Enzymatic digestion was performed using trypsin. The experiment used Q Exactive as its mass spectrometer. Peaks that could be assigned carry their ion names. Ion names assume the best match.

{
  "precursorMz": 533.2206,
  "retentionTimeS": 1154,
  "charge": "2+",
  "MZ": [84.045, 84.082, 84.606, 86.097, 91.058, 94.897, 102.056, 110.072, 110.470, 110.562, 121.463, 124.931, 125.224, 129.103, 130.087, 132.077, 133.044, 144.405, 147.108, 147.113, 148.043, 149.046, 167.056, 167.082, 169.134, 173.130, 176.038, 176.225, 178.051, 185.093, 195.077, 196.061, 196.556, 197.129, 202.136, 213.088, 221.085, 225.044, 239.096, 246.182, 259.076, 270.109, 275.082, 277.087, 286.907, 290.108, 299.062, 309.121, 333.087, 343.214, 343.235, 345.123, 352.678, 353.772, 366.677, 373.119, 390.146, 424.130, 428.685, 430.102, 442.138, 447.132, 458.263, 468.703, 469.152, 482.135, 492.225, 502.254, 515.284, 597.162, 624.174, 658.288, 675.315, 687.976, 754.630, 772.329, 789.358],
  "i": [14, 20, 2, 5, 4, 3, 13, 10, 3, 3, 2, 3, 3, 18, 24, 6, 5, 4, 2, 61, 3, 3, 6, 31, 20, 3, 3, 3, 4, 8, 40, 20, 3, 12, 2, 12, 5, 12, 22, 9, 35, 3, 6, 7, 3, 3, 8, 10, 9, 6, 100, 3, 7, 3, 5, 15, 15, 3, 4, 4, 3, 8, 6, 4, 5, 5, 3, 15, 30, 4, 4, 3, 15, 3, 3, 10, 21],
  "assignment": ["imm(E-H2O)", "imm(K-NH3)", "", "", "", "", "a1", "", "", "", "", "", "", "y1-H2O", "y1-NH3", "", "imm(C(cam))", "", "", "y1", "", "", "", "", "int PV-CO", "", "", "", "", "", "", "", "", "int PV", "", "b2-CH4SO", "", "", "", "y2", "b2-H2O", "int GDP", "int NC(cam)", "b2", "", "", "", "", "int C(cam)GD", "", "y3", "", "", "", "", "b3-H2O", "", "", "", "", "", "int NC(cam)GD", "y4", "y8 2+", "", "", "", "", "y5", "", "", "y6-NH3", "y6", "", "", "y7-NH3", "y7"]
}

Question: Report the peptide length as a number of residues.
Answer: Number of residues: 9.

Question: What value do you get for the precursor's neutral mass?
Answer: Evaluating 2 × (m/z − 1.00728) gives 1064.427 Da.

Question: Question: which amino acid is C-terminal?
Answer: Lysine, K.

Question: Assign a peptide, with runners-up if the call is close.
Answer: EM(ox)NC(cam)GDPVK (99%)

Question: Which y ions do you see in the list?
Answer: y1, y2, y3, y4, y5, y6, y7 and y8.